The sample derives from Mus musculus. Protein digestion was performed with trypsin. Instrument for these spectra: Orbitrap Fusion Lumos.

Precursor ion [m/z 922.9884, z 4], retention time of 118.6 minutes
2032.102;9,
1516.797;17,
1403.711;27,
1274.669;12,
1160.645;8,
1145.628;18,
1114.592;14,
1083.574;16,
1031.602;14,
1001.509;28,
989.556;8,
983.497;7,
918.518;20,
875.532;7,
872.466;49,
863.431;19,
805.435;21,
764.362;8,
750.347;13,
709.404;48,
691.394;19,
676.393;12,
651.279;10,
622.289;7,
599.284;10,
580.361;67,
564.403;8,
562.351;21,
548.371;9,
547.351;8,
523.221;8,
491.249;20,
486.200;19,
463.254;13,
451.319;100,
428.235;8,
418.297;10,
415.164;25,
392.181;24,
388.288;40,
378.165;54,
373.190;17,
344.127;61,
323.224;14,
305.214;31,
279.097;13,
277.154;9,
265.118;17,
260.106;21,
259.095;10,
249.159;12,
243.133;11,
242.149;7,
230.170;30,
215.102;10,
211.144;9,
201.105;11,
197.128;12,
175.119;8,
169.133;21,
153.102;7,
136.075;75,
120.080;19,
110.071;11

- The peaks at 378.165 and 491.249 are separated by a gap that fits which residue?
  A gap of 113.084 fits leucine or isoleucine (L/I), residue mass 113.084.

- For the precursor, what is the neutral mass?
  Subtract 1.00728 from the m/z and multiply the result by 4: 3687.924 Da.

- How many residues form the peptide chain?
  26 residues long.

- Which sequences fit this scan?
  VDYIMQLPVPMDAALNK[+304.2071]EELLEYEEK[+304.2071] (very high, 99%)

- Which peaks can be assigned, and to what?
  136.08: immonium Y
169.13: PV-CO internal
197.13: PV internal
211.14: LP internal
215.10: b2
242.15: QL internal
243.13: EL internal
249.16: YI-CO internal
260.11: MQ internal
277.15: YI internal
279.10: DY internal
305.21: cleaved tag
344.13: PMD internal
373.19: IMQ internal
378.17: b3
392.18: DYI internal
415.16: PMDA internal
451.32: y1
463.25: a4
486.20: PMDAA internal
491.25: b4
523.22: DYIM internal
547.35: NK[+304.2071] internal
562.35: y2-H2O
580.36: y2
599.28: PMDAAL internal
622.29: b5
676.39: NK[+304.2071]E internal
691.39: y3-H2O
709.40: y3
750.35: b6
805.44: NK[+304.2071]EE internal
863.43: b7
872.47: y4
983.50: y5-H2O
1001.51: y5
1114.59: y6
2032.10: y11